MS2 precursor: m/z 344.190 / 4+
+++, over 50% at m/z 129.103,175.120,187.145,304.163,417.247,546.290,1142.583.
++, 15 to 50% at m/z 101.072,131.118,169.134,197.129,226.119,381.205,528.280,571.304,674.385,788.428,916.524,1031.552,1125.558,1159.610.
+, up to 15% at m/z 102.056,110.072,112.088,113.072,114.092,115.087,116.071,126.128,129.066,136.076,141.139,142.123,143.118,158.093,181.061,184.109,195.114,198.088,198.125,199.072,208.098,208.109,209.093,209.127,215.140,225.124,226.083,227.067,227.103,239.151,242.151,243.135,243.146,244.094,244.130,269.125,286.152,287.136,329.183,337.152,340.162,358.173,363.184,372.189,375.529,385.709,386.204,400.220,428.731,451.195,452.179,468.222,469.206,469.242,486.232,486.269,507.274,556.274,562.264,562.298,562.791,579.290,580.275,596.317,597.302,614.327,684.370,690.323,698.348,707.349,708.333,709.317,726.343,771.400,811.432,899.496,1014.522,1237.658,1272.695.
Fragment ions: 175.12 (y1), 304.16 (y2), 417.25 (y3), 209.13 (y3²⁺), 546.29 (y4), 674.39 (y5), 788.43 (y6), 916.52 (y7), 1031.55 (y8), 1159.61 (y9), 1272.70 (y10), 215.14 (b2), 158.09 (y1-NH3), 286.15 (y2-H2O), 287.14 (y2-NH3), 400.22 (y3-NH3), 528.28 (y4-H2O), 329.18 (y5-NH3²⁺), 771.40 (y6-NH3), 385.71 (y6-H2O²⁺), 386.20 (y6-NH3²⁺), 899.50 (y7-NH3), 1014.52 (y8-NH3), 507.27 (y8-H2O²⁺), 1142.58 (y9-NH3), 571.30 (y9-H2O²⁺), 197.13 (b2-H2O), 811.43 (b7-NH3), 187.15 (a2), 225.12 (EI-H2O internal), 242.15 (IQ internal), 243.14 (EI internal), 243.15 (KN internal), 244.09 (QD internal), 244.13 (DK internal), 358.17 (DKN internal), 372.19 (QDK internal), 486.23 (QDKN internal), 486.27 (DKNK internal), 101.07 (imm Q), 102.06 (imm E), 112.09 (imm R-NH3)
Plausible peptides:
#1 TIQDKNKEIER: 0.99
PTMs: none
Chemical formula: C57H100N18O21
Intensity explained: 64%
Bonds covered: 10 of 10
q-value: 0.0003
Source protein: Desmoplakin (Dsp, E9Q557)
Species: Mus musculus
Residues the ladder does not order: none

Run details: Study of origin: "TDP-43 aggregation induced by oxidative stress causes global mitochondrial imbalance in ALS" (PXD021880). Sample source (organism): Mus musculus. Digestion enzyme: trypsin. What were the spectra measured on? Q Exactive HF. Where isotope peaks gave a fragment's charge, it was converted to its singly charged m/z.